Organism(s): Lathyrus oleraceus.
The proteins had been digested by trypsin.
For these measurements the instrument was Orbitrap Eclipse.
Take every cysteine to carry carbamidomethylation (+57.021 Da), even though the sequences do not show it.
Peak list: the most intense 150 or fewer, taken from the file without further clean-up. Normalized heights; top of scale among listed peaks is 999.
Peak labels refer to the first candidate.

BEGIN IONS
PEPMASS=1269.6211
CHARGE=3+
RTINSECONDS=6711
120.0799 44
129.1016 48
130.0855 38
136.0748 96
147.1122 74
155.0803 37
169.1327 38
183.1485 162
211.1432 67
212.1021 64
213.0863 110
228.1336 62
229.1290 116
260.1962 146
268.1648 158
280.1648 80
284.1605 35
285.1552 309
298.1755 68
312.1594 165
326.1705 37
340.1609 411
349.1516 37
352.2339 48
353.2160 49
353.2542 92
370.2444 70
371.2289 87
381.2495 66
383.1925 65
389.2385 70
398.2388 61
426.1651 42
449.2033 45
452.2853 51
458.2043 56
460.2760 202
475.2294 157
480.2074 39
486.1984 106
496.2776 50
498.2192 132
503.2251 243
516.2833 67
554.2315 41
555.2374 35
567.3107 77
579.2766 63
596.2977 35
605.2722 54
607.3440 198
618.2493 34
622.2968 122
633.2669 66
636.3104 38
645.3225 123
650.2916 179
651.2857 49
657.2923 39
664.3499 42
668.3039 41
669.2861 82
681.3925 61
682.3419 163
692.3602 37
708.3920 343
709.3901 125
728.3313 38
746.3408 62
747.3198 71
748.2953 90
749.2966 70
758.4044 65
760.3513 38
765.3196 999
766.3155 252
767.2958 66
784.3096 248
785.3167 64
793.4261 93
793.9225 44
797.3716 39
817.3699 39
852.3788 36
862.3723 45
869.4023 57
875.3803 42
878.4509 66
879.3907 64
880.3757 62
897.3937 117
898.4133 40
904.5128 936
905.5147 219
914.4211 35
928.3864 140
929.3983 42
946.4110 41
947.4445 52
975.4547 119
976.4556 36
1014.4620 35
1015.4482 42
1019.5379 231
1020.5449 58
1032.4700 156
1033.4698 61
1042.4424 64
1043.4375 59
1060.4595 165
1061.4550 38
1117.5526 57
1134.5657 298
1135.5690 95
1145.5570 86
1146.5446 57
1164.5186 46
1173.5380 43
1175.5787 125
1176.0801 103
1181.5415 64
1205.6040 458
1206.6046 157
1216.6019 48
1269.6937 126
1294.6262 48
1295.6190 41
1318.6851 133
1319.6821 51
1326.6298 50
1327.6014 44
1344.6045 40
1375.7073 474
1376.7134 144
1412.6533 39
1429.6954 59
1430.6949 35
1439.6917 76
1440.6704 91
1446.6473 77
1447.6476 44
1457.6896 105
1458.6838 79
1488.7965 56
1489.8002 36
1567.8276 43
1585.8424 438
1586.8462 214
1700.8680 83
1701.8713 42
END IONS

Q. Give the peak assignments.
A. 147.1122 = y1, 260.1962 = y2, 389.2385 = y3, 460.2760 = y4, 607.3440 = y5, 708.3920 = y6, 904.5128 = y8, 1019.5379 = y9, 1134.5657 = y10, 1205.6040 = y11, 1318.6851 = y12, 1375.7073 = y13, 1488.7965 = y14, 1585.8424 = y15, 793.4261 = y15++, 1700.8680 = y16, 1175.5787 = y22++, 228.1336 = b2, 285.1552 = b3, 398.2388 = b4, 1181.5415 = b12, 1294.6262 = b13, 1457.6896 = b14, 129.1016 = y1-H2O, 130.0855 = y1-NH3, 371.2289 = y3-H2O, 1567.8276 = y15-H2O, 692.3602 = b7-NH3, 1164.5186 = b12-NH3, 1440.6704 = b14-NH3, 370.2444 = a4, 1429.6954 = a14, 155.0803 = PG internal, 183.1485 = LP-CO internal, 211.1432 = LP internal, 212.1021 = PGG internal, 213.0863 = PD internal, 268.1648 = GLP internal, 280.1648 = PVT-H2O internal, 298.1755 = PVT internal, 326.1705 = LPD internal, 340.1609 = PGGQ internal, 349.1516 = GQY internal, 381.2495 = PLGL internal, 383.1925 = GLPD internal, 426.1651 = YFD internal, 449.2033 = TFAE internal, 452.2853 = PLGLA internal, 498.2192 = PDVGE internal, 503.2251 = PGGQY internal, 516.2833 = PVTFA internal, 555.2374 = PDVGEG internal, 567.3107 = PLGLAD internal, 645.3225 = PVTFAE internal, 650.2916 = PGGQYF internal, 120.0799 = F immonium, 136.0748 = Y immonium, 709.3901 = y6 iso1, 793.9225 = y15++ iso1, 905.5147 = y8 iso1, 1020.5449 = y9 iso1, 1135.5690 = y10 iso1, 1176.0801 = y22++ iso1, 1206.6046 = y11 iso1, 1295.6190 = b13 iso1, 1319.6821 = y12 iso1, 1376.7134 = y13 iso1, 1430.6949 = a14 iso1, 1458.6838 = b14 iso1, 1489.8002 = y14 iso1, 1586.8462 = y15 iso1, 1701.8713 = y16 iso1

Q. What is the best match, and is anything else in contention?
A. INGLPDVGEGNDLYPGGQYFDPLGLADDPVTFAELK
Match confidence: confident, 99%

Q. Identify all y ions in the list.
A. y1, y2, y3, y4, y5, y6, y8, y9, y10, y11, y12, y13, y14, y15, y16 and y22.